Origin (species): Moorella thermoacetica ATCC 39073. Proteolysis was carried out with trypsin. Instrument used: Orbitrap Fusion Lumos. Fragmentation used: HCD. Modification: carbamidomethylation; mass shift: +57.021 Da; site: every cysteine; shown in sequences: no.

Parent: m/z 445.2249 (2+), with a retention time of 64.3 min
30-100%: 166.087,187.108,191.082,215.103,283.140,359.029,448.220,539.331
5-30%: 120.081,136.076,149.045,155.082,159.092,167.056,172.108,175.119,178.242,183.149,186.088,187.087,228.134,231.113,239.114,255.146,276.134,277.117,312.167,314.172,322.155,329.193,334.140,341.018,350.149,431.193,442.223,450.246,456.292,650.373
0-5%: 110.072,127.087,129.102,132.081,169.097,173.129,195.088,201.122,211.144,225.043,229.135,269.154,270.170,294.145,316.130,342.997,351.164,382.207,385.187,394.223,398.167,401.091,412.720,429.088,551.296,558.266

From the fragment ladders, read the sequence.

For the precursor at m/z 445.2249 in charge state 2+, the neutral mass is 888.435 Da.

y series read C-terminus first; origin at water plus a proton (19.018):
y1 166.087: +147.069 = F
y2 294.145: +128.058 = Q
y3 351.164: +57.019 = G
y4 448.220: +97.056 = P
Spacing between the final y ion and MH+: 441.22 = an open gap

b series | from N-terminus | start H+ (1.007):
b2 215.103: +214.096 = possibly D + V
b3 314.172: +99.069 = V

b 314.172 plus y 448.220 differs from the neutral mass plus two protons by 128.06 = Q

From these steps alone: <gap 214.096>VQPGQF.

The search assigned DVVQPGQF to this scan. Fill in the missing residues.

- DV: calculated 214.095, observed 214.096
The peptide's calculated mass is 888.434 Da.

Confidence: 99%
Peaks accounted for:
- immonium F, 120.08
- y1, 166.09
- a2, 187.11
- b2, 215.10
- y2-18, 276.13
- y2-17, 277.12
- int QPG, 283.14
- y2, 294.15
- b3, 314.17
- y3-17, 334.14
- y3, 351.16
- int VQPG, 382.21
- y4-17, 431.19
- y4, 448.22